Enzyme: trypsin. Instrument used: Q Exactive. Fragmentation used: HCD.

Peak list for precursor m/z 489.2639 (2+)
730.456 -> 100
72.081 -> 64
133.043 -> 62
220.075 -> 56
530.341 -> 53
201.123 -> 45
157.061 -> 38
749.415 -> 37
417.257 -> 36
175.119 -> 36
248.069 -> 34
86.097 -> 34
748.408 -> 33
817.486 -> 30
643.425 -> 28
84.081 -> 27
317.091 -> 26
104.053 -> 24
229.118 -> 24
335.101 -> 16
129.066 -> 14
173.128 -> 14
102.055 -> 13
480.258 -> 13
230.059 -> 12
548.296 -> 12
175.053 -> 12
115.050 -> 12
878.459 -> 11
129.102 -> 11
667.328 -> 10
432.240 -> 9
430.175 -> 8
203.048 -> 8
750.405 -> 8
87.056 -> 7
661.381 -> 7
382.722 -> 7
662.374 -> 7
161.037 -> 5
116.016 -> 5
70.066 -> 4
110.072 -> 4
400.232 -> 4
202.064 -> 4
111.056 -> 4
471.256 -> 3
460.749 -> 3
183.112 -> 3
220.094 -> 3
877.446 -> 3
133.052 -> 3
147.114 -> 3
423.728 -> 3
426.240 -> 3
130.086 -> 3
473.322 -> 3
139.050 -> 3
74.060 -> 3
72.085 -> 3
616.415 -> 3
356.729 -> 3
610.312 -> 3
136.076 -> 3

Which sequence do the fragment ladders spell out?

At charge 2+, a precursor m/z of 489.2639 gives a neutral mass of 976.513 Da.

y series, C-terminal residue first, counted from water plus a proton (19.018):
y1 175.119: +156.101 = R
y ion 417.257: +242.138 = a gap consistent with E + L/I, or K + N
y ion 530.341: +113.084 = L/I
y ion 643.425: +113.084 = L/I
y ion 730.456: +87.031 = S
y ion 817.486: +87.030 = S
Subtracting the last y ion from MH+: 160.03 = C(+57.02)

Here is the b series, read from the N-terminus and starting from a proton (1.007):
b2 248.069: +247.062 = a gap consistent with C(+57.02) + S
b3 335.101: +87.032 = S

So far the sequence reads C(cam)SSLL{242.138}R, with masses in place of the unread parts. Read L as L or I.

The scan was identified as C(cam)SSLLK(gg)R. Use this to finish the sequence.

The gap of 242.138 is K(gg), calculated 242.138.
The whole peptide comes to 976.512 Da, against 976.513 measured.

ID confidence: 0.99
Marked peaks:
y(5) 730.456
a(1) 133.043
a(2) 220.075
y(3) 530.341
int(SL) 201.123
y(2) 417.257
y(1) 175.119
b(2) 248.069
Imm-L/I 86.097
y(6) 817.486
y(4) 643.425
b(3)-H2O 317.091
b(3) 335.101
int(SL-CO) 173.128
precursor-H2O++ 480.258
b(2)-H2O 230.059
b(4)-H2O 430.175
y(2)-NH3 400.232
int(SL-H2O) 183.112
y(5)-H2O++ 356.729